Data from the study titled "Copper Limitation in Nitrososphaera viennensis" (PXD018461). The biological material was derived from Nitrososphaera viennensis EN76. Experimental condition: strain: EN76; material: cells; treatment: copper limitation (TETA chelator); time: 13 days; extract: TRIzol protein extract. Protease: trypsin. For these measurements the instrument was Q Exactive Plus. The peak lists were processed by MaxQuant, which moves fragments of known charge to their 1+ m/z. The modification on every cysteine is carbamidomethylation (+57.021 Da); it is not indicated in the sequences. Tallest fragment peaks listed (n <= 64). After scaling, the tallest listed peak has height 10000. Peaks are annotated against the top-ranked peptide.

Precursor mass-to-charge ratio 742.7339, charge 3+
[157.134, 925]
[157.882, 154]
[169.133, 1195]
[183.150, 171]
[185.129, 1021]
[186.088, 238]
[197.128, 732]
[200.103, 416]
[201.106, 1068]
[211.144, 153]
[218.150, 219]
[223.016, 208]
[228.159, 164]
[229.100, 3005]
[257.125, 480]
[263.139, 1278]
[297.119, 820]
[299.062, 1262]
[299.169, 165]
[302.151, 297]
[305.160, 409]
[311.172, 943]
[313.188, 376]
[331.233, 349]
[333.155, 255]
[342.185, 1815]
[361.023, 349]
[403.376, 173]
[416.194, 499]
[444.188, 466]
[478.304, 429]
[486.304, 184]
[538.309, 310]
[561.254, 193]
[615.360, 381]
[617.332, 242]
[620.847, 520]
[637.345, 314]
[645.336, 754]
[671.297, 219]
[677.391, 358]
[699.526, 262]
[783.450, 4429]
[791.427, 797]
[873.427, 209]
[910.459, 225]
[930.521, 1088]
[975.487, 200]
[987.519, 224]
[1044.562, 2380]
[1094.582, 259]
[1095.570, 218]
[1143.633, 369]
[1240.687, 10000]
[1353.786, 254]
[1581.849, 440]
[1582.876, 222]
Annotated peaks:
157.134	a2
169.133	PV-CO internal
183.150	LP-CO internal
185.129	b2
186.088	QG internal
197.128	PV internal
200.103	AQ internal
201.106	PM-CO internal
211.144	LP internal
218.150	y2
229.100	PM internal
257.125	AQG internal
302.151	GFP internal
311.172	PVN internal
313.188	b3
331.233	y3
333.155	GAGF internal
342.185	PML internal
478.304	y4
538.309	PMLPV internal
615.360	y5
620.847	y11++
637.345	PAHFLA internal
645.336	b7
677.391	y12++
783.450	y7
791.427	y14++
873.427	b9
930.521	y8
1044.562	y9
1143.633	y10
1240.687	y11
1353.786	y12
1581.849	y14
Interpretation: IAQGAGFPMLPVNFPAHFLAK, 0.99
Molecular formula: C107H160N26O24S; Monoisotopic mass: 2225.1820 Da; Precursor error: -0.9 ppm; Bond coverage: 13 of 20; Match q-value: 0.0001; Observed mass: 2225.180 Da; Order taken from the database: I1-A2, G4-F7, P8-M9, P15-A16, A20-K21